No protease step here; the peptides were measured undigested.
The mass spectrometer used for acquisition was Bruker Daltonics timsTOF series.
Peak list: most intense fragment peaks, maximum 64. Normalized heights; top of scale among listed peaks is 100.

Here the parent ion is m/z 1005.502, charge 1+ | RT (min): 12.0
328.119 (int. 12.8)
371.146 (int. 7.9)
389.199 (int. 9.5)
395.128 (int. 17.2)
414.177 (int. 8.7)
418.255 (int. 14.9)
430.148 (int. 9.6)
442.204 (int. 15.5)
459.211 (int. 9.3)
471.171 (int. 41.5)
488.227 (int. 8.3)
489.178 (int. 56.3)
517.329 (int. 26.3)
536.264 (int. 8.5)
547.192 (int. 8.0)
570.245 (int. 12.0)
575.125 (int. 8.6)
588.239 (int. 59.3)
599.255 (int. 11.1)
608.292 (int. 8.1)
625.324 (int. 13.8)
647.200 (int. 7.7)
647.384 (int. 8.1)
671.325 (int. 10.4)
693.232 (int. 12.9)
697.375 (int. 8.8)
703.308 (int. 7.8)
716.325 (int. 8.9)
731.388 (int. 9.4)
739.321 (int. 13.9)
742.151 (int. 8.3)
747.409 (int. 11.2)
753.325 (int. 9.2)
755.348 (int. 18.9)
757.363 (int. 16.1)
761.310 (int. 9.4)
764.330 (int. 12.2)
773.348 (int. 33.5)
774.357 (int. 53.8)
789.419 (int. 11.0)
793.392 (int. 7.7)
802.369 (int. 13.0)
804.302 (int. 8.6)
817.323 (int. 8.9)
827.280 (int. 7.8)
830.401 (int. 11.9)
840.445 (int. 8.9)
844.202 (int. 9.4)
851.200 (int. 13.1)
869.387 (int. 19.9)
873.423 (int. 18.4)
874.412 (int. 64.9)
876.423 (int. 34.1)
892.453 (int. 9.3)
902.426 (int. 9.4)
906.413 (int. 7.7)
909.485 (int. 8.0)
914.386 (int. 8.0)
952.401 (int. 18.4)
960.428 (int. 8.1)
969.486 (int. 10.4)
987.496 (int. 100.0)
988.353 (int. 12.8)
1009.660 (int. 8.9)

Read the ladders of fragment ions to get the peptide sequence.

Since the precursor at m/z 1005.502 has charge 1+, its neutral mass is 1004.495 Da.

Here is the y series, read from the C-terminus and starting from water plus a proton (19.018):
y? 418.255: +399.237 = an open gap
y? 517.329: +99.074 = V
y? 747.409: +230.080 = perhaps E + T (order unknown)
MH+ - last y ion: 258.09 = a mass that would fit E + E

Beginning at a proton (1.007), read the b ions from the N-terminus:
b? 489.178: +488.171 = an open gap
b? 588.239: +99.061 = V
b? 716.325: +128.086 = K
b? 773.348: +57.023 = G
b? 874.412: +101.064 = T
Delta (MH+ - H2O - last b): 113.08 = L/I

From these steps alone: <gap 258.09><gap 230.080>VKGTL. Read L as L or I.

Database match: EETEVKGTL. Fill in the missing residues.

258.09 Da is EE, whose residues add up to 258.085.
230.080 Da is TE, whose residues add up to 230.090.
Total: 1004.503 Da calculated, 1004.495 Da from the precursor.

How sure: 0.99
Ions assigned:
* 418.255 = y4
* 471.171 = b4-18
* 489.178 = b4
* 517.329 = y5
* 570.245 = b5-18
* 588.239 = b5
* 716.325 = b6
* 747.409 = y7
* 755.348 = b7-18
* 773.348 = b7
* 874.412 = b8
* 876.423 = y8
* 987.496 = p-18